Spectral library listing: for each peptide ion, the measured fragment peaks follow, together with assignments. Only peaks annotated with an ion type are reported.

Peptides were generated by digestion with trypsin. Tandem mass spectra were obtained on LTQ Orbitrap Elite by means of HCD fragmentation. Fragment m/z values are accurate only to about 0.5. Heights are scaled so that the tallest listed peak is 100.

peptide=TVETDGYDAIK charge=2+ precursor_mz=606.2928
129.07	5	y1-H2O
136.05	5	immonium Y
147.13	9	y1
173.11	100	a2
201.10	48	b2
260.17	4	y2
312.24	5	b3-H2O
330.17	9	b3
431.20	4	b4
446.25	6	y4
609.36	4	y5
666.36	11	y6
667.29	3	y6 isotope
781.43	20	y7
782.39	6	y7 isotope
882.46	32	y8
883.47	9	y8 isotope
993.61	19	y9-H2O
994.64	5	y9-H2O isotope
1011.48	53	y9
1012.51	20	y9 isotope
How sure: 99%

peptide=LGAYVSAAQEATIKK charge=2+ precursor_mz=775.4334
136.01	28	immonium Y
171.10	20	b2
214.18	7	a3
242.10	50	b3
275.29	9	y2
377.21	35	a4
405.28	15	b4
476.21	13	a5
489.48	16	y4
504.33	11	b5
523.80	7	y10²⁺
573.38	12	b6-H2O or y11²⁺
690.47	21	y13²⁺
766.75	9	precursor-H2O²⁺
817.53	9	y7
888.55	10	y8
959.69	41	y9
960.66	12	y9 isotope
1046.64	100	y10
1047.60	60	y10 isotope
1145.80	34	y11
1146.66	25	y11 isotope
How sure: 99%